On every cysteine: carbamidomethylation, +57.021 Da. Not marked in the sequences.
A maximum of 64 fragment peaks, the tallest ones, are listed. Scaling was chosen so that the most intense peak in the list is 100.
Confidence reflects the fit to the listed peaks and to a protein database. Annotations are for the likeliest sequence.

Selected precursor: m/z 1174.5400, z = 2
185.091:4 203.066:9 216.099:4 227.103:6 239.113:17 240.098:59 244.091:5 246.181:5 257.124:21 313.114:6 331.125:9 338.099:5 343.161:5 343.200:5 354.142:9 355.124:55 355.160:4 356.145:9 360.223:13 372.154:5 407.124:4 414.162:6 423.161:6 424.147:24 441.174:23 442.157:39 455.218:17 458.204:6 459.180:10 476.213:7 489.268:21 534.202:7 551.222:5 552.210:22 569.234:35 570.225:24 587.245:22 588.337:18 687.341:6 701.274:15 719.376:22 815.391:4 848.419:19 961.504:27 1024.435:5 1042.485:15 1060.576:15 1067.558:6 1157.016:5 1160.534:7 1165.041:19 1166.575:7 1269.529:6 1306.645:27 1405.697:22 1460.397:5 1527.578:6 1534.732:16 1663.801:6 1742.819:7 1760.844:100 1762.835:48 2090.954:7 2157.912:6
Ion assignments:
y(2)	246.181
y(3)	360.223
y(4)	489.268
y(5)	588.337
y(6)	719.376
y(7)	848.419
y(8)	961.504
y(9)	1060.576
y(11)	1306.645
y(12)	1405.697
y(13)	1534.732
y(14)	1663.801
y(15)	1760.844
y(18)	2090.954
b(2)	257.124
b(3)	372.154
b(4)	459.180
b(5)	587.245
y(3)-NH3	343.200
y(15)-H2O	1742.819
b(2)-H2O	239.113
b(2)-NH3	240.098
b(3)-H2O	354.142
b(3)-NH3	355.124
b(4)-H2O	441.174
b(4)-NH3	442.157
b(5)-H2O	569.234
b(5)-NH3	570.225
b(9)-NH3	1024.435
b(11)-H2O	1269.529
p-H2O++	1165.041
int DS	203.066
int SQ	216.099
int PE	227.103
int QD	244.091
int QDS-H2O	313.114
int QDS	331.125
int VEN	343.161
int QPE	355.160
int PEE	356.145
int PEEV	455.218
Putative peptide: QQDSQPEEVMDVLEMVENVK with an M+1 precursor
Certainty: 0.90
Other possibilities: none close
PTMs: none
Chemical formula: C97H159N25O38S2
Theoretical neutral mass: 2346.0719 Da
Cleavages seen: 16 of 19
Source protein: Pinin (PNN, Q9H307)
Protein positions: 378-397
Organism: Homo sapiens
Precursor neutral mass: 2347.065 Da (M+1 peak)

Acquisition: organism=Homo sapiens. Sample conditions: material: erythroid cells differentiated from umbilical cord blood; fraction: SCX fraction 4; method: label-free, Q Exactive. Peptides were generated by digestion with trypsin. The method of fragmentation was HCD.